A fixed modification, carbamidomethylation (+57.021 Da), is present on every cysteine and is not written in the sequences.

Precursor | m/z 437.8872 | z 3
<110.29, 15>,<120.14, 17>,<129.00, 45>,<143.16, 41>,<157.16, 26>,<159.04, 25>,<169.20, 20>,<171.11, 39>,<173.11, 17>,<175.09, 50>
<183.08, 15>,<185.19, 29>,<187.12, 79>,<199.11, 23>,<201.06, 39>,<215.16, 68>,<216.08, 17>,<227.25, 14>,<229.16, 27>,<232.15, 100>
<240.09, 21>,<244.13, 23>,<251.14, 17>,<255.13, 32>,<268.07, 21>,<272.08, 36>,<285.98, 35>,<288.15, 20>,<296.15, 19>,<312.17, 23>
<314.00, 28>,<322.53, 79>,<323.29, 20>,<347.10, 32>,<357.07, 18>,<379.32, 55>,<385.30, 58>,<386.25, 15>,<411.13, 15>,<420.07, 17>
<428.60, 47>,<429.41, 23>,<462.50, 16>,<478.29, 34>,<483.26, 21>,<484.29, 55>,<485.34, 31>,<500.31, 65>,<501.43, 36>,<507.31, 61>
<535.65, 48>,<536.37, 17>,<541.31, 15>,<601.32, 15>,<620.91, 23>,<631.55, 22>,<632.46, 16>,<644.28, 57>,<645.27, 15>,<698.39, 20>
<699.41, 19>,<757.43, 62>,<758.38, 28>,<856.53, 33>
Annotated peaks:
- y1, 175.09
- y2, 232.15
- y3, 347.10
- y4, 507.31
- y5, 644.28
- y6, 757.43
- y6++, 379.32
- y7, 856.53
- y7++, 428.60
- y8++, 478.29
- y9++, 535.65
- y11++, 620.91
- b2, 129.00
- b4, 357.07
- b9++, 483.26
- y1-H2O, 157.16
- Imm-H, 110.29
- y5 M+1, 645.27
- y6 M+1, 758.38
Suggested sequence: AGIDVVLHCN(+0.98)GR
Reliability: very high
PTMs: deamidation on N10 | Calculated mass: 1310.6401 Da | Backbone bonds with an ion: 11 of 11 | Precursor neutral mass: 1310.640 Da | Residues whose order the peaks leave open: none

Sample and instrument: The sample under study is from Methylorubrum extorquens PA1. The sample: strain: PA1; material: bacterial cells. Protease for the digest: trypsin. Fragmentation was carried out by HCD, with Orbitrap Fusion as the instrument. Expect fragment mass errors of up to 0.5 m/z.